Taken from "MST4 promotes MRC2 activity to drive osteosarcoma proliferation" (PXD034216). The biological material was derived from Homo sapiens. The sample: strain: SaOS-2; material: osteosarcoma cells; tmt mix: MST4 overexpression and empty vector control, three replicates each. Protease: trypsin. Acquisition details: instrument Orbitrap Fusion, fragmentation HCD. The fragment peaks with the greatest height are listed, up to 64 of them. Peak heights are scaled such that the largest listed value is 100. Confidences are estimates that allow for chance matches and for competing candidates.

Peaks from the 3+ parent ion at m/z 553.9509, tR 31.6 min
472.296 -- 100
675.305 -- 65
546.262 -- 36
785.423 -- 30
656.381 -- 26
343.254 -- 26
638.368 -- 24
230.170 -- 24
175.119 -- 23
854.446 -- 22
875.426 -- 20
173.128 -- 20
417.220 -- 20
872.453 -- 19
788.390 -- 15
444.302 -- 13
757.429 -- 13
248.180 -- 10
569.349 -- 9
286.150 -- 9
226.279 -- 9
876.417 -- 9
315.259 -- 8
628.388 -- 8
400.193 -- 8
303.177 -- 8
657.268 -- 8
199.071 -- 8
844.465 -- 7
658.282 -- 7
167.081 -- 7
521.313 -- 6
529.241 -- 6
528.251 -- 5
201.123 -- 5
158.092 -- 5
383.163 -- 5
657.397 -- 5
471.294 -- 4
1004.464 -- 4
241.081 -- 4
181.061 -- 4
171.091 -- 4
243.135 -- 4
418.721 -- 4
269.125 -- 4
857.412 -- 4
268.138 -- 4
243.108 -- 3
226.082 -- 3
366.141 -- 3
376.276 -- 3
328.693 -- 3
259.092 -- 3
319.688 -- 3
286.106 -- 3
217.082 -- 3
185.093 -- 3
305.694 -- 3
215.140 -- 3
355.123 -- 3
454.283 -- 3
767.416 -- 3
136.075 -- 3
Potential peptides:
1. [+229.1629]-LEPSESLEENQR (confidence 99%)
PTMs: a TMT 6/10/11-plex tag on the N-terminus; Molecular formula: C66[13C]4H115N18[15N]O27; Intensity explained: 86%; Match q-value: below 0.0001; Precursor neutral mass: 1658.831 Da; Residues whose order the peaks leave open: none
Marked peaks:
y(1)-NH3	158.092
int PS-H2O	167.081
int SL-CO	173.128
y(1)	175.119
int PS	185.093
int SE-H2O	199.071
int SL	201.123
int LE-CO	215.140
int SE	217.082
intact tag	230.170
int EE-H2O	241.081
int NQ	243.108
int LE	243.135
int EE	259.092
y(2)-NH3	286.150
y(2)	303.177
a(1)	315.259
b(1)	343.254
y(3)-NH3	400.193
y(3)	417.220
a(2)	444.302
b(2)-H2O	454.283
b(2)	472.296
y(4)-H2O	528.251
y(4)-NH3	529.241
y(4)	546.262
b(3)	569.349
a(4)	628.388
b(4)-H2O	638.368
b(4)	656.381
y(5)-NH3	658.282
y(5)	675.305
a(5)	757.429
b(5)-H2O	767.416
b(5)	785.423
y(6)	788.390
a(6)	844.465
b(6)-H2O	854.446
y(7)-H2O	857.412
b(6)	872.453
y(7)	875.426
y(8)	1004.464